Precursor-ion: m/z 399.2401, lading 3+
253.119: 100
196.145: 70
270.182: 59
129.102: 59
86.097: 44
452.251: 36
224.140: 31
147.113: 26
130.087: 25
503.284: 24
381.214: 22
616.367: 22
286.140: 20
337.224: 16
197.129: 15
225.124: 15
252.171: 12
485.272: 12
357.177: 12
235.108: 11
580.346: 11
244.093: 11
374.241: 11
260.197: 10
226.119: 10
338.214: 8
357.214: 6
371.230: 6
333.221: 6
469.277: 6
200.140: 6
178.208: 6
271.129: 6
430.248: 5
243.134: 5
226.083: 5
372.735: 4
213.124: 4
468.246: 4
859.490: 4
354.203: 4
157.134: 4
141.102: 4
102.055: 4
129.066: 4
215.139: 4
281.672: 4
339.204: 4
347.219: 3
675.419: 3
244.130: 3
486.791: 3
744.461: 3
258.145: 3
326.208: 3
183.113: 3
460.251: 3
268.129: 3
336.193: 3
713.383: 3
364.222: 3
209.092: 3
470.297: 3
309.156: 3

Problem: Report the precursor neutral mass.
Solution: Multiplying (m/z − 1.00728) by 3 gives a neutral mass of 1194.698 Da.

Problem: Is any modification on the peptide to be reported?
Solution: Yes, this peptide has cyclisation to pyroglutamate on the N-terminus.

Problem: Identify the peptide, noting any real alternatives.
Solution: (pyro)-ELKNLLNELK - highly likely, 95%

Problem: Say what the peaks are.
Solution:
  86.10 imm(L/I)
  102.06 imm(E)
  129.10 y1-18
  130.09 y1-17
  147.11 y1
  197.13 a2
  225.12 b2
  260.20 y2
  281.67 b5-18^2+
  336.19 b3-17
  338.21 b6-18^2+
  347.22 b6^2+
  357.18 int(LNE)
  371.23 y3-18
  460.25 b8-17^2+
  485.27 y4-18
  503.28 y4
  580.35 b5
  616.37 y5
  675.42 b6-18

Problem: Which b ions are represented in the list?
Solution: b2, b5 and b6.

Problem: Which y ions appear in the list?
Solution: y1, y2, y4 and y5.

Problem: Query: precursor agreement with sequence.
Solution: The calculated m/z comes out at 399.2397, for an error of +1.0 ppm.

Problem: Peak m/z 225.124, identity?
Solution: Ion: b2. m/z: 225.124. Corresponds to the first 2 residues (EL), charge 1+.